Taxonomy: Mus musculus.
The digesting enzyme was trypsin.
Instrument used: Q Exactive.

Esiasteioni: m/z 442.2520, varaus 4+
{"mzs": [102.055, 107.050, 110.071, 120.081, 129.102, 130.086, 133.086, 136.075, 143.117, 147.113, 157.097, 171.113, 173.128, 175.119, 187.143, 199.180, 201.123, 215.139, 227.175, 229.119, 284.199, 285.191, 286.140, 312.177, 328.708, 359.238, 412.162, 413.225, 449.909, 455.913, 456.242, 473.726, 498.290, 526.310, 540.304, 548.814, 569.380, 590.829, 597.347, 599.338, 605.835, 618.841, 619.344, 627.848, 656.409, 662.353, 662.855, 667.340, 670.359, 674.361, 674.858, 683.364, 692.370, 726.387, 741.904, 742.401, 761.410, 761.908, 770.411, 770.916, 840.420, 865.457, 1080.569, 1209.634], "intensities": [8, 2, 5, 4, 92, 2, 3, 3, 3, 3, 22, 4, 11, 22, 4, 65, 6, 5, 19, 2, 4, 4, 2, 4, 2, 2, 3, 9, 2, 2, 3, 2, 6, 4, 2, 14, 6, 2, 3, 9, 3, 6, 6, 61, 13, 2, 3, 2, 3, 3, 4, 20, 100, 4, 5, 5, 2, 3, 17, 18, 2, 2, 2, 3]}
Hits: {"LLGVEGTTLREALTHR": "99%"}
Modifications: none; Mass error: -3.2 ppm; Share of listed intensity explained: 86%; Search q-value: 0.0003; Observed mass: 1764.979 Da; Residues the ladder does not order: L9-R10
Ions assigned: 692.370 (y12++); 129.102 (int(GV-CO)); 199.180 (a2+); 627.848 (y11++); 157.097 (int(GV)); 175.119 (y1+); 683.364 (y12-H2O++); 227.175 (b2+); 770.916 (y14++ isotope); 770.411 (y14++); 548.814 (y9++); 413.225 (y3+); 599.338 (y10++); 102.055 (immonium E); 619.344 (y11-H2O++ isotope); 618.841 (y11-H2O++); 201.123 (int(VE-CO)); 498.290 (y8++); 110.071 (immonium H); 742.401 (y13++ isotope); 215.139 (int(TL)); 741.904 (y13++); 312.177 (y2+); 171.113 (int(LG)); 726.387 (y6+); 187.143 (int(TL-CO)); 284.199 (b3+); 526.310 (y4+); 597.347 (y5+); 761.908 (y14-NH3++); 143.117 (int(LG-CO)); 540.304 (y9-NH3++); 229.119 (int(VE)); 865.457 (y7-NH3+); 761.410 (y14-H2O++); 286.140 (int(GVE)); 590.829 (y10-NH3++)